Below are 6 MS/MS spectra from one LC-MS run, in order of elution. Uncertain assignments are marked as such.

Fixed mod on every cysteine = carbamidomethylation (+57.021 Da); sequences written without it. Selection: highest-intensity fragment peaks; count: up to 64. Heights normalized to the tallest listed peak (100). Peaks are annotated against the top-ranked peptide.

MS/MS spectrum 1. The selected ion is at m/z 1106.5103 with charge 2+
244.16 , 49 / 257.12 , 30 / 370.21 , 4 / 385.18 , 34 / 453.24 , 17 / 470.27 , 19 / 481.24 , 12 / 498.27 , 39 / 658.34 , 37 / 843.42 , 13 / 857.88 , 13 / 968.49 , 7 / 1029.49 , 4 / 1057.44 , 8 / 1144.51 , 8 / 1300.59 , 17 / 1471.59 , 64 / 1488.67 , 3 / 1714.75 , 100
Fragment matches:
y2 +PK 244.16
y6 658.34
y8 +GQ 843.42
y10 +AD 1029.49
y11 +D 1144.51
y13 +GV 1300.59
y15 +GM 1488.67
y17 +PE 1714.75
y17^2 857.88
b3 +AGQ 257.12
b4 +Q 385.18
b5 +L 498.27
b5-NH3 481.24
a5 470.27
internal QQL 370.21
Best hit: AGQQLPEGMGVDADGQPTTDPK [85%]
Share of listed intensity explained: 80%
Measured neutral mass: 2211.006 Da
Order not shown by the fragments: A1-Q3, P6-E7, G8-M9, G10-V11, A13-D14, G15-Q16, P17-D20, P21-K22

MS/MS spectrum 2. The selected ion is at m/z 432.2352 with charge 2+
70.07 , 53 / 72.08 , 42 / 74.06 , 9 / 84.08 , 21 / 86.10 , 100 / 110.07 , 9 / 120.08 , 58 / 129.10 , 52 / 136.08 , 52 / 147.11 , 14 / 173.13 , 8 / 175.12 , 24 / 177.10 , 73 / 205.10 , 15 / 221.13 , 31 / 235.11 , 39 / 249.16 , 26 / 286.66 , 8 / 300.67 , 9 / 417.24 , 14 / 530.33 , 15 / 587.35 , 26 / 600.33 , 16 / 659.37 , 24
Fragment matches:
y1 +R 175.12
y3 +IE 417.24
y4 +I 530.33
y5 +E 659.37
b2 +GF 205.10
a2 177.10
Imm-L/I 86.10
Imm-F 120.08
Best hit: GFEIIER [80%]
Measured neutral mass: 862.456 Da

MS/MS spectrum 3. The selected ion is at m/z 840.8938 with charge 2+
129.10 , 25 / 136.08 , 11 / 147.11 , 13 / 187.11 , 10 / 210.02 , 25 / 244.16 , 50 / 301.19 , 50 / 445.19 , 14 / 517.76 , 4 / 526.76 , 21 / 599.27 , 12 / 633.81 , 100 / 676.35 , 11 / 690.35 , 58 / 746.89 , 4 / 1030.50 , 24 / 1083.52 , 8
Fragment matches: none made
Best hit: none found
Measured neutral mass: 1679.773 Da

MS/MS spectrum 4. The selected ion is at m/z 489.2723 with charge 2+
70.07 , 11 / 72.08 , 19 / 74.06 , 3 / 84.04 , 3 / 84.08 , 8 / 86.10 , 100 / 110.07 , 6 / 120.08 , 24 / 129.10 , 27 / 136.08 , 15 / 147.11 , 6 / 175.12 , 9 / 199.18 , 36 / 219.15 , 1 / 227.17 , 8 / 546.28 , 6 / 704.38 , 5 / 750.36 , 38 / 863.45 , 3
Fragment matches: none made
Best hit: none found
Measured neutral mass: 976.530 Da

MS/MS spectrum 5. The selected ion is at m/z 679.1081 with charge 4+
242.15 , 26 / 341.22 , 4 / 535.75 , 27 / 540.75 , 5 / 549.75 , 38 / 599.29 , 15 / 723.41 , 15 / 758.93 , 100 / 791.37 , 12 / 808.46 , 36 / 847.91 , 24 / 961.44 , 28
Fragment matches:
y12^2 723.41
y13^2 +A 758.93
y14^2 +V 808.46
b9 961.44
b10^2 +H 549.75
b10-H2O^2 540.75
Best hit: MTLDRDAASHVAEVLSEALPYIRR [60%]
Measured neutral mass: 2712.403 Da

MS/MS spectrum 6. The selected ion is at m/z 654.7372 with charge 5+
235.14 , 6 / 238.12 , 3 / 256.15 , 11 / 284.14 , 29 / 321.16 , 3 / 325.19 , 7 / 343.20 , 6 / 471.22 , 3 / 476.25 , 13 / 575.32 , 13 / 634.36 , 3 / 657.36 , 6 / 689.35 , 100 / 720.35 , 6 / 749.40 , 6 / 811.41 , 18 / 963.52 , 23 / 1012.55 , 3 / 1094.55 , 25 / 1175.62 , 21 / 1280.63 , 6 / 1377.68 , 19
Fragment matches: none made
Best hit: unassigned
Measured neutral mass: 3268.650 Da

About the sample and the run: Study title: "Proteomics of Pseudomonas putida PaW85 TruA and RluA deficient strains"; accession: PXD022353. The analysed material came from Pseudomonas putida KT2440. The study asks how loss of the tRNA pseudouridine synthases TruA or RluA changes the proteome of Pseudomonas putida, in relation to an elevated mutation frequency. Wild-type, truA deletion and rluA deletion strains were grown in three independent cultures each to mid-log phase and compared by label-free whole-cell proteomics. Conditions of this sample: strain: PaW85 (KT2440 isogenic); material: whole cells; genotype: rluA deletion; medium: M9 glucose + casamino acids; time: mid-log phase. The proteins underwent trypsin digestion. What were the spectra measured on? LTQ Orbitrap XL.